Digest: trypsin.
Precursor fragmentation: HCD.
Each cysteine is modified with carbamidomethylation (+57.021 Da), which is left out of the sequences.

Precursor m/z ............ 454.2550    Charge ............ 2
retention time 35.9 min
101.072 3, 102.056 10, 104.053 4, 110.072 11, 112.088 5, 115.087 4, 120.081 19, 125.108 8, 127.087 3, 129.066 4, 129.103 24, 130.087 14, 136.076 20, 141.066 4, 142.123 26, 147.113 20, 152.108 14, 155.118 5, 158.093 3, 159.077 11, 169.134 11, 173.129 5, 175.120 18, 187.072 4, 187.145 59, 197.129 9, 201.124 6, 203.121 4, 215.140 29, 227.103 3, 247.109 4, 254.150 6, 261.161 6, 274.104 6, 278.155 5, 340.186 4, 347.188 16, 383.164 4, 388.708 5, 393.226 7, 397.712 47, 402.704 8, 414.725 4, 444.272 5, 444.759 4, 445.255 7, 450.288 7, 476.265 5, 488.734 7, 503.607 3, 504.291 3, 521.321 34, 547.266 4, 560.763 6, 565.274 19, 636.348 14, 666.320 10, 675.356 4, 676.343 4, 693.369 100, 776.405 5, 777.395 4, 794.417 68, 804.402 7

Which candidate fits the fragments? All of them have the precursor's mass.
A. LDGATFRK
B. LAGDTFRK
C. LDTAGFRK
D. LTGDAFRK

The answer is D, LTGDAFRK.

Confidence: 99%
Explained peaks: 112.088 -> Imm-R-NH3 | 120.081 -> Imm-F | 129.103 -> y1-H2O | 130.087 -> y1-NH3 | 141.066 -> TG-H2O internal | 147.113 -> y1 | 159.077 -> TG internal | 187.072 -> DA internal | 187.145 -> a2 | 197.129 -> b2-H2O | 215.140 -> b2 | 254.150 -> b3-H2O | 261.161 -> y4++ | 274.104 -> TGD internal | 347.188 -> y6++ | 388.708 -> y7-H2O++ | 397.712 -> y7++ | 450.288 -> y3 | 504.291 -> y4-NH3 | 521.321 -> y4 | 636.348 -> y5 | 675.356 -> y6-H2O | 676.343 -> y6-NH3 | 693.369 -> y6 | 776.405 -> y7-H2O | 777.395 -> y7-NH3 | 794.417 -> y7